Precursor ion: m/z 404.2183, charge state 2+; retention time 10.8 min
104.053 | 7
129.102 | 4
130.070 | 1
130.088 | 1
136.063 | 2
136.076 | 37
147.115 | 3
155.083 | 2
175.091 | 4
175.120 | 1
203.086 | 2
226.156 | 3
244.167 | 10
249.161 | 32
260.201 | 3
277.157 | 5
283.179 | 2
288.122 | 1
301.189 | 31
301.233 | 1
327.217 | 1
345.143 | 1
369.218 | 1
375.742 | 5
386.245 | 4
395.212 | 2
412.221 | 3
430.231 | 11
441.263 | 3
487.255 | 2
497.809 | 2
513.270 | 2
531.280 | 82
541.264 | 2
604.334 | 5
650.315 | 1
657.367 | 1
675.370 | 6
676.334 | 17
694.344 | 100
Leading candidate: IYTEGPK [confident, 99%]
Modified residues: none | Chemical formula: C37H58N8O12 | Precursor mass error: +5.7 ppm | Intensity explained: 86% | Cleavages seen: 6 of 6 | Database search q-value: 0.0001 | Neutral mass: 806.422 Da
Identified fragments:
129.102,y1-H2O
130.088,y1-NH3
136.076,immonium Y
147.115,y1
155.083,GP internal
226.156,y2-H2O
244.167,y2
249.161,a2
277.157,b2
283.179,y3-H2O
288.122,TEG internal
301.189,y3
395.212,prec-H2O++
412.221,y4-H2O
430.231,y4
513.270,y5-H2O
531.280,y5
676.334,y6-H2O
694.344,y6

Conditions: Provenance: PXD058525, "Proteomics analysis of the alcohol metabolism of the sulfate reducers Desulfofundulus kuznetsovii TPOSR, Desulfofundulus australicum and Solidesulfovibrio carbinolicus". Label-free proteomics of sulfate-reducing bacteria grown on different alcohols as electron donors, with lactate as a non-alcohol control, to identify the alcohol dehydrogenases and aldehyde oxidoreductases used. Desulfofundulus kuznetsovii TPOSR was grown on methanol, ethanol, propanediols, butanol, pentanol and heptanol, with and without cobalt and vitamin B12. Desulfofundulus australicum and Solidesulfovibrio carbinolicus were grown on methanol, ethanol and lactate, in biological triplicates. Sample conditions: material: cells; genotype: wild type; treatment: electron donor: methanol; dose: 20 mM; medium: sulfate basal medium with cobalt and vitamin B12; time: mid-exponential phase. Protein digestion was performed with trypsin. Which instrument and fragmentation? Orbitrap Exploris 480 and HCD.